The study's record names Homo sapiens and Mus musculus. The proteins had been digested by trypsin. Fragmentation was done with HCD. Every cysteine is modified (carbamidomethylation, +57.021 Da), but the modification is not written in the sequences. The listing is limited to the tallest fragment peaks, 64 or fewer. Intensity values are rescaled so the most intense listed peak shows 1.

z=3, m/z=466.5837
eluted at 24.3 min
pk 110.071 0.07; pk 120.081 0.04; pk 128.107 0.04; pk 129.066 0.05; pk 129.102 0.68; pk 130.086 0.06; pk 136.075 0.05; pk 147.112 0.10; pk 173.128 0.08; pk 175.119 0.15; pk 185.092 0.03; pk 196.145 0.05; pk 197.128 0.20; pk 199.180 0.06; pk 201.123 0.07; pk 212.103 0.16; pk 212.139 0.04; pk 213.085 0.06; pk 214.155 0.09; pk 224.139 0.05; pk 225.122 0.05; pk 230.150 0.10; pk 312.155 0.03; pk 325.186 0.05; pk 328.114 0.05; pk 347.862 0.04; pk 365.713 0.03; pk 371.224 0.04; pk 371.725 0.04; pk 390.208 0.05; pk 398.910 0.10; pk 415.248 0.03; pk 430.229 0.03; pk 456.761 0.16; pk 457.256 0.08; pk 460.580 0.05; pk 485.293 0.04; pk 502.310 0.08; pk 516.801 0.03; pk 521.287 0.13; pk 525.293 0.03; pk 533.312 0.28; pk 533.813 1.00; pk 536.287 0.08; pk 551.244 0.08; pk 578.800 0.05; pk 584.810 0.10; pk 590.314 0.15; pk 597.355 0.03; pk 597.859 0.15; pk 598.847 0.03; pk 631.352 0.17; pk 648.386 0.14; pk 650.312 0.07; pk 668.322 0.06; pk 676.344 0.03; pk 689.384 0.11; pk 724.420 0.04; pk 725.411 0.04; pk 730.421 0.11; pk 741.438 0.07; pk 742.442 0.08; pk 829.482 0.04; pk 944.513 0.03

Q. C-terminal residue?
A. It is lysine (K).

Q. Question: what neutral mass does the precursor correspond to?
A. 1396.729 Da; that is (m/z − 1.00728) times 3.

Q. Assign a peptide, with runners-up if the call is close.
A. QIDPDVVEAQRK
Match confidence: 0.99
Other contenders: n/a

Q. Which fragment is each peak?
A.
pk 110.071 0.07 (unknown); pk 120.081 0.04 (unknown); pk 128.107 0.04 (unknown); pk 129.066 0.05 (unknown); pk 129.102 0.68 (y1-H2O+); pk 130.086 0.06 (y1-NH3+); pk 136.075 0.05 (unknown); pk 147.112 0.10 (y1+); pk 173.128 0.08 (unknown); pk 175.119 0.15 (unknown); pk 185.092 0.03 (unknown); pk 196.145 0.05 (unknown); pk 197.128 0.20 (unknown); pk 199.180 0.06 (unknown); pk 201.123 0.07 (unknown); pk 212.103 0.16 (unknown); pk 212.139 0.04 (unknown); pk 213.085 0.06 (unknown); pk 214.155 0.09 (a2+); pk 224.139 0.05 (b2-H2O+); pk 225.122 0.05 (b2-NH3+); pk 230.150 0.10 (unknown); pk 312.155 0.03 (PDV internal); pk 325.186 0.05 (unknown); pk 328.114 0.05 (DPD internal); pk 347.862 0.04 (y9+++); pk 365.713 0.03 (y6++); pk 371.224 0.04 (unknown); pk 371.725 0.04 (unknown); pk 390.208 0.05 (unknown); pk 398.910 0.10 (unknown); pk 415.248 0.03 (y7++); pk 430.229 0.03 (unknown); pk 456.761 0.16 (unknown); pk 457.256 0.08 (unknown); pk 460.580 0.05 (precursor-H2O+++); pk 485.293 0.04 (unknown); pk 502.310 0.08 (y4+); pk 516.801 0.03 (unknown); pk 521.287 0.13 (y9++); pk 525.293 0.03 (unknown); pk 533.312 0.28 (unknown); pk 533.813 1.00 (unknown); pk 536.287 0.08 (unknown); pk 551.244 0.08 (b5-H2O+); pk 578.800 0.05 (y10++); pk 584.810 0.10 (unknown); pk 590.314 0.15 (unknown); pk 597.355 0.03 (unknown); pk 597.859 0.15 (unknown); pk 598.847 0.03 (unknown); pk 631.352 0.17 (y5+); pk 648.386 0.14 (unknown); pk 650.312 0.07 (b6-H2O+); pk 668.322 0.06 (b6+); pk 676.344 0.03 (unknown); pk 689.384 0.11 (unknown); pk 724.420 0.04 (unknown); pk 725.411 0.04 (unknown); pk 730.421 0.11 (y6+); pk 741.438 0.07 (unknown); pk 742.442 0.08 (unknown); pk 829.482 0.04 (y7+); pk 944.513 0.03 (y8+)